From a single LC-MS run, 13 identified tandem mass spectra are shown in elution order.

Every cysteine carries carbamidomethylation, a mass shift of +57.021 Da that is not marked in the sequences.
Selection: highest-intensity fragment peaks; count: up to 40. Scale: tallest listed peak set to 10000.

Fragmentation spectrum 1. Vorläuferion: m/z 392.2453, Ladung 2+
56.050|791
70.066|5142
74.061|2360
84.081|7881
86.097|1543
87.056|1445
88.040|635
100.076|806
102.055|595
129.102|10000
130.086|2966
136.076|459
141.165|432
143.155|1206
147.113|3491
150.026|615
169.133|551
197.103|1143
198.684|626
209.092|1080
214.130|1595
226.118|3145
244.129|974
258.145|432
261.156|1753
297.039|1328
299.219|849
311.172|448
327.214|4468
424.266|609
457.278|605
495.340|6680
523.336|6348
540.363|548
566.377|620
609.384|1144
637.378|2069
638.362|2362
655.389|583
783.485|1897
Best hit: GRIPVNK
Confidence: 99%
Modified residues: none | Matched intensity: 77%
Fragment matches:
immonium P: 70.07
immonium K-NH3: 84.08
immonium L/I: 86.10
immonium N: 87.06
y(1)-H2O+: 129.10
y(1)-NH3+: 130.09
y(1)+: 147.11
b(2)-NH3+: 197.10
b(2)+: 214.13
y(2)-NH3+: 244.13
y(2)+: 261.16
a(3)+: 299.22
PVN internal: 311.17
b(3)+: 327.21
b(4)+: 424.27
y(4)+: 457.28
a(5)+: 495.34
b(5)+: 523.34
a(6)+: 609.38
b(6)+: 637.38
precursor+: 783.49

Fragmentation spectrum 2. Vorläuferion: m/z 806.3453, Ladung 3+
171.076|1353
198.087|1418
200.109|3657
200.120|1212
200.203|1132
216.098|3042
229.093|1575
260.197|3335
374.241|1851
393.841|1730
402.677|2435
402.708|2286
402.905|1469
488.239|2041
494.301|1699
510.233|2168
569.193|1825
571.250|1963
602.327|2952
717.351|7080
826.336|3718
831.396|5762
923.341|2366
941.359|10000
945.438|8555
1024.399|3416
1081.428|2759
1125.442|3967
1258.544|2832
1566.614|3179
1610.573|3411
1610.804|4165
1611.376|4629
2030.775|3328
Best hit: ASVDHNSDDTTNTNNNDNNNLK
Confidence: 90%
Modified residues: none | Matched intensity: 54%
Fragment matches:
TN-H2O internal: 198.09
TN internal: 216.10
NN internal: 229.09
y(2)+: 260.20
y(3)+: 374.24
b(5)+: 510.23
y(5)+: 602.33
y(6)+: 717.35
b(8)+: 826.34
y(7)+: 831.40
b(9)+: 941.36
y(8)+: 945.44
b(10)-H2O+: 1024.40
b(11)-H2O+: 1125.44

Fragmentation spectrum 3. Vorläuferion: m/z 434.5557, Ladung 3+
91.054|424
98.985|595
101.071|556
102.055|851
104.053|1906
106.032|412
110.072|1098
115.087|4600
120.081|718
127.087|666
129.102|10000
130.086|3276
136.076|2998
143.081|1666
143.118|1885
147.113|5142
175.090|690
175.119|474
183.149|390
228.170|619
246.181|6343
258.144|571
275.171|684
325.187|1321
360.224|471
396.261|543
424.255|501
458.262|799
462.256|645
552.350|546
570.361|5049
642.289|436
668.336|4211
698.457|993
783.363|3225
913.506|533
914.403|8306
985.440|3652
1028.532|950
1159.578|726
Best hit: AAMDGIREPDVK
Confidence: 99%
Modified residues: none | Matched intensity: 47%
Fragment matches:
immonium E: 102.06
immonium M: 104.05
a(2)+: 115.09
y(1)-H2O+: 129.10
y(1)-NH3+: 130.09
b(2)+: 143.08
y(1)+: 147.11
y(2)-H2O+: 228.17
y(2)+: 246.18
y(4)+: 458.26
y(8)+: 913.51
y(9)+: 1028.53
y(10)+: 1159.58

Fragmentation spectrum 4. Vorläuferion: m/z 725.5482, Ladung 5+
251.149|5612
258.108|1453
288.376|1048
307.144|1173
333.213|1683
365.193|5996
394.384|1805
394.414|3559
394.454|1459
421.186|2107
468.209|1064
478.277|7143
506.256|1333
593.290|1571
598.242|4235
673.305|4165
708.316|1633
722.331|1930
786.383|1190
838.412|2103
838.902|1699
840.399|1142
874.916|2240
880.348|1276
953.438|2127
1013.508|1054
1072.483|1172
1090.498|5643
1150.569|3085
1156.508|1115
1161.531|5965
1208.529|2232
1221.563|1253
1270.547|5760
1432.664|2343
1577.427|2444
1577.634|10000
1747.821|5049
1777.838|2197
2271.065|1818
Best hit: VQHLPHTEAHPQEENVTSSLDIAHDTTTSDVSK
Confidence: 90%
Modified residues: none | Matched intensity: 56%
Fragment matches:
HL internal: 251.15
QE internal: 258.11
y(3)+: 333.21
b(3)+: 365.19
b(4)+: 478.28
y(17)+++: 593.29
PQEEN internal: 598.24
PHTEAH internal: 673.31
y(15)-H2O++: 786.38
y(8)+: 838.41
y(16)++: 838.90
y(9)+: 953.44
b(9)+: 1013.51
y(10)-H2O+: 1072.48
y(10)+: 1090.50
b(10)+: 1150.57
y(11)+: 1161.53
b(15)+: 1747.82
y(17)+: 1777.84

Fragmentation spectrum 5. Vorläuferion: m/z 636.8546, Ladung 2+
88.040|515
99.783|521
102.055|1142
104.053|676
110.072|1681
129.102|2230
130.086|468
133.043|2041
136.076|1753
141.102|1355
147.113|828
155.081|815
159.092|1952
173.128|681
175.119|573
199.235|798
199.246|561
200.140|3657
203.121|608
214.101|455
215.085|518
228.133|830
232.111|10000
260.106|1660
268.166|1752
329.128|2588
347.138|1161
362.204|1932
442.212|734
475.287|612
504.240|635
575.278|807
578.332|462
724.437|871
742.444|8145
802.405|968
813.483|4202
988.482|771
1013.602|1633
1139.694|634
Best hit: CVSIAPGLLNTK
Confidence: 99%
Modified residues: only the fixed ones | Matched intensity: 72%
Fragment matches:
y(1)-H2O+: 129.10
y(1)-NH3+: 130.09
a(1)+: 133.04
y(1)+: 147.11
PG internal: 155.08
LN-CO internal: 200.14
LN internal: 228.13
a(2)+: 232.11
b(2)+: 260.11
PGL internal: 268.17
b(3)-H2O+: 329.13
b(3)+: 347.14
y(3)+: 362.20
b(4)-H2O+: 442.21
y(4)+: 475.29
y(7)-H2O+: 724.44
y(7)+: 742.44
y(8)+: 813.48
y(10)+: 1013.60
Likely interfering peptide: ATLWNIAENNK (2+), giving y(4)+ 504.24, y(5)+ 575.28, y(7)+ 802.41, y(8)+ 988.48

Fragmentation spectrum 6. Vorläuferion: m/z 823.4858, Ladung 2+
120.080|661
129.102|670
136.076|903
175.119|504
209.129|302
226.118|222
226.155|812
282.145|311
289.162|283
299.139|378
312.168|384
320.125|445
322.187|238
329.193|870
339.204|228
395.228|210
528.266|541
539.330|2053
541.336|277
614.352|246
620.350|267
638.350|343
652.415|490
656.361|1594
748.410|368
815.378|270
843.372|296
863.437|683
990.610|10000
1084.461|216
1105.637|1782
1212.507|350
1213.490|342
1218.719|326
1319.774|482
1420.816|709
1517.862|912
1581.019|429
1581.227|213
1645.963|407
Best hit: KPTTIDPQLIPIPGR
Confidence: 99%
Modified residues: none | Matched intensity: 75%
Fragment matches:
y(1)+: 175.12
b(2)-NH3+: 209.13
PQ internal: 226.12
b(2)+: 226.16
y(3)-NH3+: 312.17
y(3)+: 329.19
PQL internal: 339.20
PTTID internal: 528.27
y(5)+: 539.33
b(5)+: 541.34
b(6)-H2O+: 638.35
y(6)+: 652.42
b(6)+: 656.36
y(9)+: 990.61
y(10)+: 1105.64
y(11)+: 1218.72
y(12)+: 1319.77
y(13)+: 1420.82
y(14)+: 1517.86
precursor+: 1645.96

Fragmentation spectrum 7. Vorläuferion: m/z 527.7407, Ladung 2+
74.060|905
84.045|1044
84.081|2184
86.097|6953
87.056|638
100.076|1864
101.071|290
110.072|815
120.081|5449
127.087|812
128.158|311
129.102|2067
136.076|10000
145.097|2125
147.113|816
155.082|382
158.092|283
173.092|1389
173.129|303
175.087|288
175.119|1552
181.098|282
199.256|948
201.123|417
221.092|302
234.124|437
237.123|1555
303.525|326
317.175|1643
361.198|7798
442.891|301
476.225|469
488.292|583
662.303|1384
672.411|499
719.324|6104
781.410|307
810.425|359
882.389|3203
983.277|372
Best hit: ATYGWDWR
Confidence: 99%
Modified residues: none | Matched intensity: 53%
Fragment matches:
immonium T: 74.06
immonium Y: 136.08
a(2)+: 145.10
b(2)-H2O+: 155.08
y(1)-NH3+: 158.09
b(2)+: 173.09
y(1)+: 175.12
YG internal: 221.09
y(2)+: 361.20
y(3)+: 476.23
y(4)+: 662.30
y(5)+: 719.32
y(6)+: 882.39

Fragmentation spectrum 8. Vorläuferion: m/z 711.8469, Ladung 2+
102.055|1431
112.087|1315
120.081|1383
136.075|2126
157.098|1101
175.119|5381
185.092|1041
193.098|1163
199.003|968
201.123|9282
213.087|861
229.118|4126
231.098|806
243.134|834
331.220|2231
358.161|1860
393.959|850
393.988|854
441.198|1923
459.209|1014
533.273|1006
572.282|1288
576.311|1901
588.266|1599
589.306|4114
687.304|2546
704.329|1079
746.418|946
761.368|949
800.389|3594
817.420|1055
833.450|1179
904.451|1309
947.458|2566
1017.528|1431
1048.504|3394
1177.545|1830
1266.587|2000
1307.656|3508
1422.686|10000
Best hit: DLETFLDEERR
Confidence: 99%
Modified residues: none | Matched intensity: 80%
Fragment matches:
immonium E: 102.06
immonium R-NH3: 112.09
immonium F: 120.08
y(1)+: 175.12
a(2)+: 201.12
ET-H2O internal: 213.09
b(2)+: 229.12
ET internal: 231.10
LE internal: 243.13
y(2)+: 331.22
b(3)+: 358.16
b(4)-H2O+: 441.20
b(4)+: 459.21
y(8)++: 533.27
y(4)-NH3+: 572.28
b(5)-H2O+: 588.27
y(4)+: 589.31
y(5)-NH3+: 687.30
y(5)+: 704.33
y(6)-NH3+: 800.39
y(6)+: 817.42
y(7)-NH3+: 947.46
y(8)-NH3+: 1048.50
y(9)-NH3+: 1177.55
y(10)+: 1307.66
precursor+: 1422.69

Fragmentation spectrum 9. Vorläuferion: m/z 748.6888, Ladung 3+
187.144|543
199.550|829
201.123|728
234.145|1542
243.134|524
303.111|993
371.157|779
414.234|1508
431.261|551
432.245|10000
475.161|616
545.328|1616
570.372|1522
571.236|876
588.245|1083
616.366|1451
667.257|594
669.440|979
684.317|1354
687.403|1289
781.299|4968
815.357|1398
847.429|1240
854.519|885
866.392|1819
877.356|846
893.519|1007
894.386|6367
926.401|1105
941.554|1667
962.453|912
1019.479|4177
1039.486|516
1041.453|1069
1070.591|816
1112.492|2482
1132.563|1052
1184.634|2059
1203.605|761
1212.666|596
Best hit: HNHYDNIFALGDCAALPTSK
Confidence: 99%
Modified residues: only the fixed ones | Matched intensity: 70%
Fragment matches:
y(2)+: 234.15
CAA internal: 303.11
b(3)-H2O+: 371.16
y(4)-H2O+: 414.23
y(4)+: 432.25
y(5)+: 545.33
y(6)+: 616.37
b(5)+: 667.26
y(7)+: 687.40
b(6)+: 781.30
y(8)+: 847.43
a(7)+: 866.39
b(7)-NH3+: 877.36
b(7)+: 894.39
y(9)+: 962.45
y(10)+: 1019.48
b(8)+: 1041.45
b(9)+: 1112.49
y(11)+: 1132.56
y(12)+: 1203.61

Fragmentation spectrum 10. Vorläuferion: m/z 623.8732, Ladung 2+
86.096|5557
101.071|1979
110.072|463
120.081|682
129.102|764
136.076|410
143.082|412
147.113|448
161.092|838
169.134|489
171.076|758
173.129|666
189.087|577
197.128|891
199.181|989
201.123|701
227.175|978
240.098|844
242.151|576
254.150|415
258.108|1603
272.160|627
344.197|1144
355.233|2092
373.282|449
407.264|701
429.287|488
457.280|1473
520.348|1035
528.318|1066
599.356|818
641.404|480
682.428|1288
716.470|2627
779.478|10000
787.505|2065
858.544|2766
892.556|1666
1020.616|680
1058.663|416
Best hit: TSSLAAPVFLIK
Confidence: 99%
Modified residues: none | Matched intensity: 46%
Fragment matches:
immonium L/I: 86.10
immonium F: 120.08
y(1)-H2O+: 129.10
y(1)+: 147.11
a(2)+: 161.09
b(2)-H2O+: 171.08
b(2)+: 189.09
SLA-H2O internal: 254.15
b(3)-H2O+: 258.11
SLA internal: 272.16
PVF internal: 344.20
y(3)+: 373.28
PVFL internal: 457.28
y(4)+: 520.35
y(6)+: 716.47
y(7)+: 787.51
y(8)+: 858.54
y(10)+: 1058.66
Likely interfering peptide: ILQLPPVIPTR (2+), giving b(2)+ 227.18, b(3)+ 355.23, y(6)+ 682.43, y(7)+ 779.48, y(8)+ 892.56, y(9)+ 1020.62

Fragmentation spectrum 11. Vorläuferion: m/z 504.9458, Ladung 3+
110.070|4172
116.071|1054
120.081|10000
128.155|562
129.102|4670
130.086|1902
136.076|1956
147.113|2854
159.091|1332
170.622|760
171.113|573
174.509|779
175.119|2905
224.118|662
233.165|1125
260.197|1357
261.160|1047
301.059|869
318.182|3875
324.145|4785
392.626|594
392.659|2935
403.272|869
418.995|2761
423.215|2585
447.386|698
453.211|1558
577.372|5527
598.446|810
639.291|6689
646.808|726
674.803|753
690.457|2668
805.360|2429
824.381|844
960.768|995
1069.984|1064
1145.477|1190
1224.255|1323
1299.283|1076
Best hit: WHVTDPSLGLFIK
Confidence: 99%
Modified residues: none | Matched intensity: 69%
Fragment matches:
immonium H: 110.07
immonium F: 120.08
y(1)-H2O+: 129.10
y(1)-NH3+: 130.09
y(1)+: 147.11
immonium W: 159.09
LG internal: 171.11
LF-CO internal: 233.17
y(2)+: 260.20
LF internal: 261.16
GLF internal: 318.18
b(2)+: 324.15
b(3)+: 423.22
HVTD internal: 453.21
y(5)+: 577.37
b(5)+: 639.29
y(6)+: 690.46
b(7)-H2O+: 805.36

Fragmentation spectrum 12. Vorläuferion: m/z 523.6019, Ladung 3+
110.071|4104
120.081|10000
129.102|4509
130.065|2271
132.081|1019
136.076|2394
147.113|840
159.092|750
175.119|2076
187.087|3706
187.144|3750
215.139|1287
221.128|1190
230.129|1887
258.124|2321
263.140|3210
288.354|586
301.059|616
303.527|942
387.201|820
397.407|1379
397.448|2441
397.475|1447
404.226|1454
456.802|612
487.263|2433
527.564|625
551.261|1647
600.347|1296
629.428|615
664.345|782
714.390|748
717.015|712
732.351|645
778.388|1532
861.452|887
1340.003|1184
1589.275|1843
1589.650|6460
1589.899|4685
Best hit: AWTLATFNLM(+15.99)TQR
Confidence: 99%
Modified residues: oxidation on M10 | Matched intensity: 35%
Fragment matches:
immonium F: 120.08
immonium W: 159.09
y(1)+: 175.12
a(2)+: 230.13
b(2)+: 258.12
y(3)-NH3+: 387.20
y(3)+: 404.23
y(4)-CH4SO+: 487.26
y(4)+: 551.26
y(5)-CH4SO+: 600.35
y(5)+: 664.35
y(6)-CH4SO+: 714.39
y(6)+: 778.39
y(7)-CH4SO+: 861.45

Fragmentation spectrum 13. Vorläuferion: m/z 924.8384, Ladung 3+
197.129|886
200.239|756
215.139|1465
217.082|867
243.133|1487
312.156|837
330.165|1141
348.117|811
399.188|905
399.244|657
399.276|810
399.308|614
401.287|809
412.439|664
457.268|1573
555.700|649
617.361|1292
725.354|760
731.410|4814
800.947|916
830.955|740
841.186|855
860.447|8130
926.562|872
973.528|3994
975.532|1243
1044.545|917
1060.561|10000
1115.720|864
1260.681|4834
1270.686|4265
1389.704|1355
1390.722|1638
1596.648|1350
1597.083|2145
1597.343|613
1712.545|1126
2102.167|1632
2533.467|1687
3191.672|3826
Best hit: LTLEIKDLQSEIESLSLENSELIR
Confidence: 99%
Modified residues: none | Matched intensity: 65%
Fragment matches:
b(2)-H2O+: 197.13
b(2)+: 215.14
SE internal: 217.08
LE internal: 243.13
SEI-H2O internal: 312.16
SEI internal: 330.17
y(3)+: 401.29
b(4)+: 457.27
y(5)+: 617.36
y(6)+: 731.41
y(7)+: 860.45
b(8)+: 926.56
y(8)+: 973.53
y(9)+: 1060.56
y(11)+: 1260.68
b(11)+: 1270.69
y(12)+: 1389.70

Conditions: organism=Schistosoma mansoni. The study maps the proteins of the esophagus and gut of adult Schistosoma mansoni to find vaccine candidates targeted by protective immunity. Dissected esophageal fragments and male heads were compared by shotgun proteomics with the posterior third of the male body, used as a reference proteome for relative quantification. Experimental condition: material: esophageal fragment; time: adult, 45 days after mouse infection. For digestion, trypsin was used.